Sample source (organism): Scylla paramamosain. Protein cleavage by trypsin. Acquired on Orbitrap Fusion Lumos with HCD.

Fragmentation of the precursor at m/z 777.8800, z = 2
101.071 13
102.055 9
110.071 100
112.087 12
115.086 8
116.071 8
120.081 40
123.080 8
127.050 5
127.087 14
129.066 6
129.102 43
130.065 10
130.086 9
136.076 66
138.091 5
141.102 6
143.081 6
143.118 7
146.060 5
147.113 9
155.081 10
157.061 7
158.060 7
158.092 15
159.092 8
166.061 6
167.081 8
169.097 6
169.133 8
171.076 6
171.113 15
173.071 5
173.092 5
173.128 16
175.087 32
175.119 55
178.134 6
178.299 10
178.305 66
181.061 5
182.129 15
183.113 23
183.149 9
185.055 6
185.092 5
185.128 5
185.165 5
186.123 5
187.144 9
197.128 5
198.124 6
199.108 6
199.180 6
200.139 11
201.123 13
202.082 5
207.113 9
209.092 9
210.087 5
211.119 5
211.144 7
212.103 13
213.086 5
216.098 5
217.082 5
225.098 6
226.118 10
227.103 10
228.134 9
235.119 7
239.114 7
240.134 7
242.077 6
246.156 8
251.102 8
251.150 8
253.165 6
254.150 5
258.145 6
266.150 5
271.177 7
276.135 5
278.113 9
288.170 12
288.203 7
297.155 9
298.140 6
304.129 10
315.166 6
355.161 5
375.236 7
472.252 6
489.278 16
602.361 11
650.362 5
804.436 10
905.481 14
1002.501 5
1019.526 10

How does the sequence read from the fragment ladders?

The precursor at m/z 777.8800 with charge 2+ has a neutral mass of 1553.745 Da.

The y-ion series, read from the C-terminus, with a start of 19.018 (water plus a proton):
y1 175.119: +156.101 = R
y2 288.203: +113.084 = L/I
y3 375.236: +87.033 = S
y4 489.278: +114.042 = N
y5 602.361: +113.083 = L/I
y 804.436: +202.075 = a gap that could be A + M, or C + V, or D + S
y 905.481: +101.045 = T
y 1019.526: +114.045 = N
What is left from the last y ion to MH+: 535.23 = a gap, not read here

b ladder (N-terminus first), start = proton (1.007):
b2 171.113: +170.106 = a gap that could be A + V, or G + L/I
b3 258.145: +87.032 = S

Across the two ladders, b 258.145 to the complement of y 1019.526: 278.09 = a gap that could be D + Y, or F + M, or M + M(+15.99)

Result: <gap 170.106>S<gap 278.09>NT<gap 202.075>LNSLR, incomplete where a mass is shown. Leu and Ile weigh the same, so both are written L.

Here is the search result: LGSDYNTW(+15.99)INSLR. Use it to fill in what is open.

170.106 = LG (calculated 170.106)
278.09 = DY (calculated 278.090)
202.075 = W(+15.99) (calculated 202.074)
Whole peptide: calculated 1553.747 Da, measured 1553.745.

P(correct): 90%
Peak assignments: 112.087 imm R-NH3, 136.076 imm Y, 143.118 a2, 158.092 y1-NH3, 159.092 imm W, 171.113 b2, 175.119 y1, 240.134 b3-H2O, 258.145 b3, 271.177 y2-NH3, 288.203 y2, 297.155 internal INS-H2O, 315.166 internal INS, 355.161 b4-H2O, 375.236 y3, 472.252 y4-NH3, 489.278 y4, 602.361 y5, 804.436 y6, 905.481 y7, 1002.501 y8-NH3, 1019.526 y8